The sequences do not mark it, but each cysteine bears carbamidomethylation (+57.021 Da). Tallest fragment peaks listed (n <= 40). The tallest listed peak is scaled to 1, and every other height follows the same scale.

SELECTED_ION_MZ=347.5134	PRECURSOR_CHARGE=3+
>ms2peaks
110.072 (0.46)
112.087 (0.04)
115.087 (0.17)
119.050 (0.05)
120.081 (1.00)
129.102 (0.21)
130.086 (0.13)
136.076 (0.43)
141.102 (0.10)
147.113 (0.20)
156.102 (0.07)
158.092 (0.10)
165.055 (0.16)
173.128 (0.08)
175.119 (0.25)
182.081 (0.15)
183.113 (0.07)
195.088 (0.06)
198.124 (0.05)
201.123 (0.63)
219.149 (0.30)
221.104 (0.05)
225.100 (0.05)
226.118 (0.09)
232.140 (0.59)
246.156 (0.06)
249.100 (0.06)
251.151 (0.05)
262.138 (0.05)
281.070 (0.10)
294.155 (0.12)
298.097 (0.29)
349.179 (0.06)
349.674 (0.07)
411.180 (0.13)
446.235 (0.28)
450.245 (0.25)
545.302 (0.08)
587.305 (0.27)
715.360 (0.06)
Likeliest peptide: DLPQHGFAR
Chance of being right: 99%
Competing matches: n/a
Elemental formula: C46H69N15O13
Calculated mass: 1039.5199 Da
Precursor mass error: -1.5 ppm
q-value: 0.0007
Observed mass: 1039.518 Da
Residues whose order the peaks leave open: D1-P3, G6-F7
Ions assigned: immonium F (120.08) | a2 (201.12) | immonium H (110.07) | y5 (587.31) | y1 (175.12) | y4 (450.25) | y5 2+ (294.16) | y1-NH3 (158.09) | int. PQ (226.12) | y6-NH3 2+ (349.67) | y6 (715.36) | int. HG (195.09) | y2 (246.16) | int. PQ-CO (198.12) | immonium R-NH3 (112.09)

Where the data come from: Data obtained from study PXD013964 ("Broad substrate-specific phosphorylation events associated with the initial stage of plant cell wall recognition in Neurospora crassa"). Source species: Neurospora crassa. Experimental condition: strain: FGSC 2489; genotype: wild type; medium: Vogel's salts, pre-grown on 2% sucrose; treatment: glucomannodextrins; dose: 2 mM; time: 2 minute. The digesting enzyme was trypsin. The data come from Q Exactive.